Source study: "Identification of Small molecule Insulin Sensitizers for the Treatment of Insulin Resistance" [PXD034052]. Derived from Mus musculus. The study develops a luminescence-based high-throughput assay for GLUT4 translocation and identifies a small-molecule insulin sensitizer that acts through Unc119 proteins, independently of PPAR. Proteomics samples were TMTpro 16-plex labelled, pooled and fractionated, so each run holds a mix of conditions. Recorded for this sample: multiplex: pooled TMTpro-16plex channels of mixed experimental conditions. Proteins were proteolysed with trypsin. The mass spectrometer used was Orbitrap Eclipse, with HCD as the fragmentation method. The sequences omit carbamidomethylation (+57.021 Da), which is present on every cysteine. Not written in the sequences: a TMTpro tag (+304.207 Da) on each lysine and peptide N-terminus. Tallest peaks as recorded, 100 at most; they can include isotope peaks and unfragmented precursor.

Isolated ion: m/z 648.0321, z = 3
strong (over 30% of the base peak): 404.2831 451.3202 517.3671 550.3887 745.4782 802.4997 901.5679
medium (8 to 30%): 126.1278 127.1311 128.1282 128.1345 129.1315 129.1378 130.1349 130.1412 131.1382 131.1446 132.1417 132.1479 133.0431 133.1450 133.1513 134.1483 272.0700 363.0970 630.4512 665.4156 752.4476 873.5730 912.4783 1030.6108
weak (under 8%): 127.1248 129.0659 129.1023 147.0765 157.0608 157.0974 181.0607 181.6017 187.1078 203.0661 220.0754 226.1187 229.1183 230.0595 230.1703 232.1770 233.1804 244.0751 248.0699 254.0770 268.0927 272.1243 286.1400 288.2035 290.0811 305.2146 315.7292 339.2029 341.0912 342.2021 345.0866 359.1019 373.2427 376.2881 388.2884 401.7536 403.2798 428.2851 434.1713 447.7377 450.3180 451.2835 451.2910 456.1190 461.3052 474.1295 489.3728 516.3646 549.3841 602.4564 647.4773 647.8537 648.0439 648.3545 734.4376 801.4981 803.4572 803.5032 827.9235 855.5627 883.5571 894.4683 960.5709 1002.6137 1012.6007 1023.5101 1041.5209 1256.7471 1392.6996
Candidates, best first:
#1 VLIDGVECSDVK: confident
PTMs: only the fixed ones; Molecular formula: C72[13C]14H146N16[15N]4O27S; Theoretical neutral mass: 1941.0738 Da; Precursor mass error: +0.3 ppm; Bonds covered: 11 of 11; Protein: Phosphofurin acidic cluster sorting protein 2 (Pacs2, Q3V3Q7); Location: 824-835; Observed mass: 1941.074 Da
Marked peaks: tag reporter (126.1278), tag reporter (127.1248), tag reporter (127.1311), tag reporter (128.1282), tag reporter (128.1345), internal-GV-28 (129.1023), tag reporter (129.1315), tag reporter (129.1378), tag reporter (130.1349), tag reporter (130.1412), tag reporter (131.1382), tag reporter (131.1446), tag reporter (132.1417), tag reporter (132.1479), immonium C(cam) (133.0431), tag reporter (133.1450), tag reporter (133.1513), tag reporter (134.1483), internal-GV (157.0974), internal-SD (203.0661), internal-CS-28 (220.0754), internal-ID (229.1183), internal-CS-18 (230.0595), internal-CS (248.0699), internal-EC-18 (272.0700), internal-DGV (272.1243), internal-IDG (286.1400), internal-EC (290.0811), whole tag (305.2146), internal-LID (342.2021), internal-CSD-18 (345.0866), internal-CSD (363.0970), a1 (376.2881), b1 (404.2831), y5-18^2 (447.7377), y1 (451.3202), a2 (489.3728), b2 (517.3671), y2 (550.3887), a3 (602.4564), b3 (630.4512), y3 (665.4156), y4-18 (734.4376), b4 (745.4782), y4 (752.4476), b5 (802.4997), b5 M+1 (803.5032), a6 (873.5730), b6-18 (883.5571), y5-18 (894.4683), b6 (901.5679), y5 (912.4783), a7 (1002.6137), b7-18 (1012.6007), y6-18 (1023.5101), b7 (1030.6108), y6 (1041.5209), b10 (1392.6996)